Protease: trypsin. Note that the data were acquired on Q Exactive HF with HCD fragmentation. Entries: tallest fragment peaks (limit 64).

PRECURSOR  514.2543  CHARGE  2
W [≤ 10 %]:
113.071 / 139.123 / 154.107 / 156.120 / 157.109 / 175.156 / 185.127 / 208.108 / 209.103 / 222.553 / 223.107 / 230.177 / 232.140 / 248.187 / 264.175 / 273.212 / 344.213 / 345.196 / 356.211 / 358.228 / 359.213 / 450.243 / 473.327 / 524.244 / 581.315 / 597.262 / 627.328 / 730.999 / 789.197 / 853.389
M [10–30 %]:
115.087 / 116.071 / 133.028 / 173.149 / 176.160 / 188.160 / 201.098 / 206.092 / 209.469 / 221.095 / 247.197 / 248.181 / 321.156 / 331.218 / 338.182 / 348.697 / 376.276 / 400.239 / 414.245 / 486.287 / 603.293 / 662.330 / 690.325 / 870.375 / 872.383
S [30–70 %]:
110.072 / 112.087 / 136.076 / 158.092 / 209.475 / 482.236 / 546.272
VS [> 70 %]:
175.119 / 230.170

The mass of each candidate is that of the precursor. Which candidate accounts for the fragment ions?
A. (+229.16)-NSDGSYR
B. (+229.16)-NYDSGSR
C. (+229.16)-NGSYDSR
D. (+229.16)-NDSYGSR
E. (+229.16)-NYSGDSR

The answer is (+229.16)-NSDGSYR, option A.

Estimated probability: 0.99
Ions assigned: imm R-NH3 = 112.087; imm Y = 136.076; y1-H2O = 157.109; y1-NH3 = 158.092; y1 = 175.119; cleaved tag = 230.170; y2-NH3 = 321.156; y2 = 338.182; b1 = 344.213; y4 = 482.236; b3 = 546.272; y5 = 597.262; b4 = 603.293; a5 = 662.330; b5 = 690.325; b6 = 853.389